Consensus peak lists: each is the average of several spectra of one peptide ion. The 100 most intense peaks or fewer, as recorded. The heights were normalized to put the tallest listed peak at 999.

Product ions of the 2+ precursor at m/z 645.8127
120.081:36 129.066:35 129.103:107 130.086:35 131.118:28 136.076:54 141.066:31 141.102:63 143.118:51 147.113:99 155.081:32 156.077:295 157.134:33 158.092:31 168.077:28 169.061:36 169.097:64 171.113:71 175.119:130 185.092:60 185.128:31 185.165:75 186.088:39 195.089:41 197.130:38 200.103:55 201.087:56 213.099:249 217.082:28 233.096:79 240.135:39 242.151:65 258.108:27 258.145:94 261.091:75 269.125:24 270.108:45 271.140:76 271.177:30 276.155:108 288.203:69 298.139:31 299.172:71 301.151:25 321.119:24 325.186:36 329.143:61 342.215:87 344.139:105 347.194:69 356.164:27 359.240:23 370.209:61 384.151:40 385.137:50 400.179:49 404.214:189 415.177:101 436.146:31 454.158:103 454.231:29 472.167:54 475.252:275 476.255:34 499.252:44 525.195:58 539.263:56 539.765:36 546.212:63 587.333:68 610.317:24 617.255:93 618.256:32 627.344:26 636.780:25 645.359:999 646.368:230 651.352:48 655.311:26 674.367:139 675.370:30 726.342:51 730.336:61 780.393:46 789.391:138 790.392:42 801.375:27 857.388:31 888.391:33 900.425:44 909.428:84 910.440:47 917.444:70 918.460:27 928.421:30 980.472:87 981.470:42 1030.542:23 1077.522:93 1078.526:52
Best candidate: EMLQN[Deamidated]SPMALR
Confidence: very strong
Elemental formula: C53H91N15O18S2; Source protein: 1,4-dihydroxy-2-naphthoyl-CoA synthase (menB, P0ABU0); Residues: 220-230; Stretches of unproven order: E1-M2, P7-M8
Assigned peaks: y1+ +R 175.119 | y2+ +L 288.203 | y3+ +A 359.240 | y5+ +PM 587.333 | y6+ +S 674.367 | y7+ +N[Deamidated] 789.391 | y8+ +Q 917.444 | y9+ +L 1030.542 | b2+ +EM 261.091 | b5+ +LQN[Deamidated] 617.255 | y1-NH3+ 158.092 | y2-NH3+ 271.177 | y3-NH3+ 342.215 | y8-NH3+ 900.425 | b3-H2O+ 356.164 | a2+ 233.096 | b5+ isotope 618.256 | y6+ isotope 675.370 | y7+ isotope 790.392 | y8+ isotope 918.460

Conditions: The sample analysed here came from Escherichia coli. The data were collected using HCD fragmentation.